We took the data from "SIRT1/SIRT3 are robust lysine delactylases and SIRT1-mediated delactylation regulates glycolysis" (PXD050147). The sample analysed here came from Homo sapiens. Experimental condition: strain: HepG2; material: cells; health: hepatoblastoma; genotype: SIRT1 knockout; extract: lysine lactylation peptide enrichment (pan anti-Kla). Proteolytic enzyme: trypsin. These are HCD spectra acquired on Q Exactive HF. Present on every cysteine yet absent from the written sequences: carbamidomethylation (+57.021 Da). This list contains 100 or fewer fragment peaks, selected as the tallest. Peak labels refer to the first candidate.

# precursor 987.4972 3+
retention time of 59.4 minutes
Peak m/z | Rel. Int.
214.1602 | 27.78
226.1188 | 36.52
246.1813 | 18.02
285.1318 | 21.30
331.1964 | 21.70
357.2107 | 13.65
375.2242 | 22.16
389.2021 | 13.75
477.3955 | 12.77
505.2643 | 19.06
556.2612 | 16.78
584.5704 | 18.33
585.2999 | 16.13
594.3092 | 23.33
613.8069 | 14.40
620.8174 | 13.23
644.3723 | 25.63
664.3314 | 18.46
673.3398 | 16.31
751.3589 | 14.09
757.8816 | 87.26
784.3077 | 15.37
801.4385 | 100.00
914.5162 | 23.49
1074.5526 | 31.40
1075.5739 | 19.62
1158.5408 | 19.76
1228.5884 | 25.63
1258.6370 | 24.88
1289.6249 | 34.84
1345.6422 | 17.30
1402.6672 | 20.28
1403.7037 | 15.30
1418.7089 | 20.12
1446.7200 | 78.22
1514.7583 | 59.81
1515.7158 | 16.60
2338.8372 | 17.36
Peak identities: 246.1813 -> y2 +VK; 375.2242 -> y3 +E; 801.4385 -> y7; 914.5162 -> y8 +L; 1074.5526 -> y9 +C; 1514.7583 -> y13; 757.8816 -> y13++; 389.2021 -> b3 +TSK(+72.02); 644.3723 -> b5 +VR; 594.3092 -> b11++; 1258.6370 -> b12 +A; 673.3398 -> b13++ +S; 1446.7200 -> b14 +T; 357.2107 -> y3-H2O; 585.2999 -> b11-H2O++; 620.8174 -> b12-H2O++; 664.3314 -> b13-H2O++; 1228.5884 -> b23-NH3++; 226.1188 -> PQ internal; 556.2612 -> PSEIE internal
Call: TSK(+72.02)VRPSTGNSASTPQSQCLPSEIEVK
How sure: 0.40
Lower-ranked matches: other, probability 0.60